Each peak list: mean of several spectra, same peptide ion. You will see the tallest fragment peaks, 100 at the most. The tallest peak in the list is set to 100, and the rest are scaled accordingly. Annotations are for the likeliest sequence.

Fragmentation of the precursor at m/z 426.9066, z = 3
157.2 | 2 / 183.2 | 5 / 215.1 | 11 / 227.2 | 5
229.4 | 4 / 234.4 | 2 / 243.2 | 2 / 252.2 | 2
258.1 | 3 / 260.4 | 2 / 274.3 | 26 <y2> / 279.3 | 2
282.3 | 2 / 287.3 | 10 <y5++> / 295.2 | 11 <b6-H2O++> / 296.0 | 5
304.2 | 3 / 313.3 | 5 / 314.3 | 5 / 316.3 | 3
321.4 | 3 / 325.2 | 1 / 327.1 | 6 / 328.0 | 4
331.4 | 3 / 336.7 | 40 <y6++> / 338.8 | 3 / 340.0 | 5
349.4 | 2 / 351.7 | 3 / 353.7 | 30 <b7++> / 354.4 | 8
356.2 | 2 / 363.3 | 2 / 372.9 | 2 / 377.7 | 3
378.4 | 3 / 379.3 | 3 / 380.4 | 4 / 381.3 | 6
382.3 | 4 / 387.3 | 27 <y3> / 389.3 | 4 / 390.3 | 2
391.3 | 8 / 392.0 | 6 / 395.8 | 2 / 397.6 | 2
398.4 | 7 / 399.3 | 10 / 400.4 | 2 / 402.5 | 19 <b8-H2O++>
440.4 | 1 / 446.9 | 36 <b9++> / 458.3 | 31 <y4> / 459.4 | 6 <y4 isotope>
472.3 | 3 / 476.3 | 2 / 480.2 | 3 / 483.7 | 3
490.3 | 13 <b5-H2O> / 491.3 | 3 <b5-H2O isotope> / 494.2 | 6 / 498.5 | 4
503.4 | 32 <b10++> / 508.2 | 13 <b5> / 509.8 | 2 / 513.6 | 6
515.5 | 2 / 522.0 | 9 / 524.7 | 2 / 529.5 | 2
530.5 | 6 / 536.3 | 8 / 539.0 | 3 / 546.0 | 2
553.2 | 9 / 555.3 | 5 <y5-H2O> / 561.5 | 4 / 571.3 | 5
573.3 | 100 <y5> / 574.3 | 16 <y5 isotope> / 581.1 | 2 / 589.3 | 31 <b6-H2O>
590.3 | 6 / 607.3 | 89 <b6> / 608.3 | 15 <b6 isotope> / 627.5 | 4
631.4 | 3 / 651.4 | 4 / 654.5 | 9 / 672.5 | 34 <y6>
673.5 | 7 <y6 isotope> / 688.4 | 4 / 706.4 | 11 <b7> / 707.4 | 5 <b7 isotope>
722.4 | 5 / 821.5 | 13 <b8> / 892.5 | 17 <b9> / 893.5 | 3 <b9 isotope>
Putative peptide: VGSYTVVDALVR
Chance of being right: 99%
Monoisotopic mass: 1277.6980 Da
Matched intensity: 68%
Protein match: Ferrichrome outer membrane transporter/phage receptor (fhuA, P06971)
Species: Escherichia coli
Order not shown by the fragments: V1-T5, V11-R12

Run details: Organism(s): Escherichia coli. Fragmentation mode: CID. Low-resolution MS/MS; allow 0.5 m/z on fragment masses.